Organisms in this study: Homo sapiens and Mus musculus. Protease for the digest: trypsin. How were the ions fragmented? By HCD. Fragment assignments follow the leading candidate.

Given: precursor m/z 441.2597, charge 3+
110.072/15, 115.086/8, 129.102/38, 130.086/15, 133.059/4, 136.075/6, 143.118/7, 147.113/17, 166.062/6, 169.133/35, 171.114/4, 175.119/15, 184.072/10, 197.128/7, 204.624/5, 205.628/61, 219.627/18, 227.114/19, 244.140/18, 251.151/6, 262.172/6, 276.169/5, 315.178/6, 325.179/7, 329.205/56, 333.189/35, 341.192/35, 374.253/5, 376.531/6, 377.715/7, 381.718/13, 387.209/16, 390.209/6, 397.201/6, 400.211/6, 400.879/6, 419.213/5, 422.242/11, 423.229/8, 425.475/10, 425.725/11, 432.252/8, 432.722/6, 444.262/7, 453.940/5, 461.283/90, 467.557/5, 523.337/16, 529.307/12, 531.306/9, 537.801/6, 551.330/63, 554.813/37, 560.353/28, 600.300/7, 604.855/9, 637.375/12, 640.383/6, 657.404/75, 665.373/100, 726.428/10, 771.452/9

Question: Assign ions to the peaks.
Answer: 147.113 (y1 +K); 374.253 (y3 +AR); 461.283 (y4 +S); 560.353 (y5 +V); 657.404 (y6 +P); 329.205 (y6++); 771.452 (y7 +N); 244.140 (b2 +SR); 341.192 (b3 +P); 219.627 (b4++ +P); 551.330 (b5 +L); 276.169 (b5++); 665.373 (b6 +N); 333.189 (b6++); 381.718 (b7++ +P); 129.102 (y1-H2O); 130.086 (y1-NH3); 444.262 (y4-NH3); 640.383 (y6-NH3); 377.715 (y7-NH3++); 531.306 (y10-NH3++); 227.114 (b2-NH3); 422.242 (b8-H2O++); 523.337 (a5); 637.375 (a6); 169.133 (PV-CO internal); 197.128 (PV internal); 315.178 (SAR internal)

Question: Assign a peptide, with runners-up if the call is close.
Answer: SRPPLNPVSARK
Assignment confidence: confident, 99%

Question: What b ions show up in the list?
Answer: b2, b3, b4, b5, b6 and b7.